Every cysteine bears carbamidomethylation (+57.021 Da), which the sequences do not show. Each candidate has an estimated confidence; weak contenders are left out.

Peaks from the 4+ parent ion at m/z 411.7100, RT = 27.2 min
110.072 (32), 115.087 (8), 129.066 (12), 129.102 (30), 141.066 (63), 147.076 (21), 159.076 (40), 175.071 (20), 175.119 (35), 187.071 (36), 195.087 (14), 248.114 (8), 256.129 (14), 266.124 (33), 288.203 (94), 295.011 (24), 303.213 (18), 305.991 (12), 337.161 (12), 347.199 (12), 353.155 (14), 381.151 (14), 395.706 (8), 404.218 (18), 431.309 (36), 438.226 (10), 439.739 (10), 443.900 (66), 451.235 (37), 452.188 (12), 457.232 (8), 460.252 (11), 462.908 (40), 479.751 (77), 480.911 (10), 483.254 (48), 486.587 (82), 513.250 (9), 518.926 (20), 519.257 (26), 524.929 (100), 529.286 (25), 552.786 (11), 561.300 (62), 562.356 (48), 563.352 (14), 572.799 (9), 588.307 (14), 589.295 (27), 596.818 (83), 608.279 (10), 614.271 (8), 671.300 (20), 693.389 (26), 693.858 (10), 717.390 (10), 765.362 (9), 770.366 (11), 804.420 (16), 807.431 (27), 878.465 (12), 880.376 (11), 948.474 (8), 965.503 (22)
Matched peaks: 110.072: imm(H) | 129.066: AG internal | 159.076: a2 | 175.119: y1 | 187.071: b2 | 195.087: GH internal | 266.124: AGH internal | 303.213: y2 | 337.161: AGHA internal | 347.199: y5++ | 381.151: DAGH internal | 395.706: y6-NH3++ | 404.218: y6++ | 431.309: y3 | 439.739: y7++ | 443.900: y12+++ | 452.188: b5 | 462.908: y13+++ | 483.254: y8++ | 486.587: y14+++ | 524.929: y15+++ | 552.786: y10-NH3++ | 561.300: y10++ | 588.307: y11-NH3++ | 596.818: y11++ | 671.300: b14++ | 693.389: y5 | 693.858: y13++ | 807.431: y6 | 878.465: y7 | 948.474: y8-NH3 | 965.503: y8
Possible peptides:
1. ADAGHAGVSANMMKKR: 0.99
Mods: none
Formula: C66H114N24O21S2
Calculated monoisotopic mass: 1642.8032 Da
Precursor error: +4.7 ppm
Backbone bonds with an ion: 13 of 15
Taxon: Homo sapiens
Observed mass: 1642.811 Da
Residues whose order the peaks leave open: G7-V8

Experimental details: The specimen is from Homo sapiens. Enzyme: trypsin. Fragmented using HCD.